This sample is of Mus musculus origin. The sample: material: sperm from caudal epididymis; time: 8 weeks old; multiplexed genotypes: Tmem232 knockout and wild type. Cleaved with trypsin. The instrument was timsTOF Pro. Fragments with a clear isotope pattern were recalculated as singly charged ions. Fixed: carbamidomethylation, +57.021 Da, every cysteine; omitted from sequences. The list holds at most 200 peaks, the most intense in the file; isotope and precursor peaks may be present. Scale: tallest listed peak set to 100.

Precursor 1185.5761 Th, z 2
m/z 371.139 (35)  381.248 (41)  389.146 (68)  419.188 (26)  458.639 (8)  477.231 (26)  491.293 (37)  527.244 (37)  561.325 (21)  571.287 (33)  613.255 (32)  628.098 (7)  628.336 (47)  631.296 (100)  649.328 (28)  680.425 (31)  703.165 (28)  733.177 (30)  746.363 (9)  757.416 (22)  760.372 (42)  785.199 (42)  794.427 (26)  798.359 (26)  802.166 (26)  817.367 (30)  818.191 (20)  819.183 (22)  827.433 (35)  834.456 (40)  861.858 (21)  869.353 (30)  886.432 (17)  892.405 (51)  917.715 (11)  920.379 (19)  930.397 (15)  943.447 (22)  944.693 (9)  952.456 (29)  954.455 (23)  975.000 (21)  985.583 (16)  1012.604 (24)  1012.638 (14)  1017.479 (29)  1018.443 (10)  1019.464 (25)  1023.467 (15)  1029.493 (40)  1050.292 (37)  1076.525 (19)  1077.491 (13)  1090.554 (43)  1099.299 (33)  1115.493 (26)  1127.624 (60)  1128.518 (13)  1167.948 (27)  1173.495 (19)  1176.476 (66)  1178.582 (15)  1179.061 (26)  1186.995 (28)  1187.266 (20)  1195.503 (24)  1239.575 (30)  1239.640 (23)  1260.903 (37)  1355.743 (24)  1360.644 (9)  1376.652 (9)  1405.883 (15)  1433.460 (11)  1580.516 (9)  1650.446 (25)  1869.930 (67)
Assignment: EQMIQGQDSPEPDQLLATLEK
Conf.: 0.60
Interpreted peaks:
b3-H2O: 371.139
b3: 389.146
y5: 561.325
b5-NH3: 613.255
b7-NH3: 798.359
b8: 930.397
y10: 1127.624
y11-NH3: 1239.640